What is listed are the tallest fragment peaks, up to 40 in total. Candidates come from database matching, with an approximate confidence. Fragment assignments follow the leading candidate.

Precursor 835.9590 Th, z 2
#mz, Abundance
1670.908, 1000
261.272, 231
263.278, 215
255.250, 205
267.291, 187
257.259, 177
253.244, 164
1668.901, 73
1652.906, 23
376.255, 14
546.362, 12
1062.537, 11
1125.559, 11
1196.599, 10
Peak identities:
m/z 376.255: b1
m/z 546.362: b3
m/z 1062.537: b7
m/z 1196.599: y8
Peptide: (tmtpro)-AVAEEEEASK(tmtpro) (0.90)
PTMs: a TMTpro tag on the N-terminus and a TMTpro tag on K10
Molecular formula: C59[13C]14H121N13[15N]4O26
Monoisotopic mass: 1669.9020 Da
Observed mass: 1669.903 Da

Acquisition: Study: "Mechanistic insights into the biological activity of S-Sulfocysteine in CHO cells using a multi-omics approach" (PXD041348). The sample was obtained from Cricetulus griseus. Sample details: run type: fraction series; strain: CHO-K1 GS; material: cells; extract: tryptic peptides, high pH reversed-phase fraction; fraction: fraction 1. The peptides result from digestion with trypsin. The measurements were made on timsTOF Pro.